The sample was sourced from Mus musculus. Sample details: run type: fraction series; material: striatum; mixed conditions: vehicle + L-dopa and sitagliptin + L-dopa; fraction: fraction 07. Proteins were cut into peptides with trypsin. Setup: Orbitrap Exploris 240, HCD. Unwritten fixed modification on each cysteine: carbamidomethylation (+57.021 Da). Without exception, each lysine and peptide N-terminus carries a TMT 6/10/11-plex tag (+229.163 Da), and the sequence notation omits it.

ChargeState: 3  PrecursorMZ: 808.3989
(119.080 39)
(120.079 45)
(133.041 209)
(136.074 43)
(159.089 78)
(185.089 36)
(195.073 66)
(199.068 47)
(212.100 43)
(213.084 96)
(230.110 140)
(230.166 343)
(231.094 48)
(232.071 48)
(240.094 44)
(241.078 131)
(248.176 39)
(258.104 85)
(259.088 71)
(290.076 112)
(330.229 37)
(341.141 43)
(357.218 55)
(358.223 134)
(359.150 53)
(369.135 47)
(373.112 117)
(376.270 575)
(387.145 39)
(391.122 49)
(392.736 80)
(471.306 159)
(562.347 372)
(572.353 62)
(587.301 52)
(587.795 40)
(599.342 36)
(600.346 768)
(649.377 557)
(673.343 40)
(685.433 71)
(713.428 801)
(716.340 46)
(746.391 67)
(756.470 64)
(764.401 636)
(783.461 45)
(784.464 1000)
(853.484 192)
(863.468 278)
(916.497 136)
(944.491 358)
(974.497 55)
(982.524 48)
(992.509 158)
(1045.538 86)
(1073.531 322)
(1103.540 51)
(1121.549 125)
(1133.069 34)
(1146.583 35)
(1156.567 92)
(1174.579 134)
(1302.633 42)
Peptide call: QLELACETQEEVDSWK
Probability correct: 99%
Mods: only the fixed ones
Formula: C99[13C]8H169N23[15N]2O36S
Calculated monoisotopic mass: 2422.2092 Da
Share of listed intensity explained: 90%
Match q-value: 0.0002
Species: Mus musculus
Peak annotations: 133.041 imm. C(cam), 159.089 imm. W, 212.100 int. TQ-H2O, 213.084 int. ET-H2O, 230.110 int. TQ, 230.166 cleaved tag, 231.094 int. ET, 232.071 int. AC, 240.094 int. QE-H2O, 241.078 int. EE-H2O, 258.104 int. QE, 259.088 int. EE, 290.076 int. CE, 330.229 a_1, 341.141 int. ETQ-H2O, 358.223 b_1, 359.150 int. ETQ, 369.135 int. QEE-H2O, 373.112 int. CET-H2O, 376.270 y_1, 387.145 int. QEE, 391.122 int. CET, 471.306 b_2, 562.347 y_2, 572.353 a_3, 600.346 b_3, 649.377 y_3, 685.433 a_4, 713.428 b_4, 746.391 y_4-H2O, 756.470 a_5, 764.401 y_4, 784.464 b_5, 863.468 y_5, 916.497 a_6, 944.491 b_6, 974.497 y_6-H2O, 992.509 y_6, 1045.538 a_7, 1073.531 b_7, 1103.540 y_7-H2O, 1121.549 y_7, 1146.583 a_8, 1156.567 b_8-H2O, 1174.579 b_8, 1302.633 b_9